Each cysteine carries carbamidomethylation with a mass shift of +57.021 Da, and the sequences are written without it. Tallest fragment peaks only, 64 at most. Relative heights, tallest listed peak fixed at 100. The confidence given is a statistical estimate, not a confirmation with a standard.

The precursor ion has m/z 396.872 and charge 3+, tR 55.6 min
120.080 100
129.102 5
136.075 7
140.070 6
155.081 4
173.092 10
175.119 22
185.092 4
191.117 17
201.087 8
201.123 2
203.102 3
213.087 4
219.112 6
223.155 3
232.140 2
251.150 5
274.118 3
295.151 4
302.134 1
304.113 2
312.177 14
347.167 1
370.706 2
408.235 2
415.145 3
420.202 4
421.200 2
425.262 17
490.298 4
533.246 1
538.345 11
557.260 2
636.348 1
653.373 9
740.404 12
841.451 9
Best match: FAETSDILHR [very high, 99%]
Modifications: none
Chemical formula: C52H81N15O17
Cleavages seen: 8 of 9
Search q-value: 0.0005
Protein: Serine/threonine-protein kinase TBK1 (TBK1, Q9UHD2)
Location: 299-308
Species: Homo sapiens
Cleavage: one end was not made by the enzyme
Order not fixed by the main ion series: F1-A2
Explained peaks:
120.080 100 F immonium
129.102 5 none
136.075 7 none
140.070 6 none
155.081 4 none
173.092 10 int(AE-CO)
175.119 22 y1
185.092 4 none
191.117 17 a2
201.087 8 int(AE)
201.123 2 none
203.102 3 none
213.087 4 none
219.112 6 b2
223.155 3 int(LH-CO)
232.140 2 none
251.150 5 int(LH)
274.118 3 none
295.151 4 y2-NH3
302.134 1 int(AET)
304.113 2 int(TSD)
312.177 14 y2
347.167 1 none
370.706 2 y6++
408.235 2 y3-NH3
415.145 3 none
420.202 4 none
421.200 2 none
425.262 17 y3
490.298 4 none
533.246 1 none
538.345 11 y4
557.260 2 none
636.348 1 y5-NH3
653.373 9 y5
740.404 12 y6
841.451 9 y7

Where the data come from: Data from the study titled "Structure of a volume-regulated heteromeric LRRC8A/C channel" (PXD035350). Species in the dataset: Homo sapiens and Mus musculus. Digestion enzyme: trypsin. The spectra were recorded on Orbitrap Exploris 480.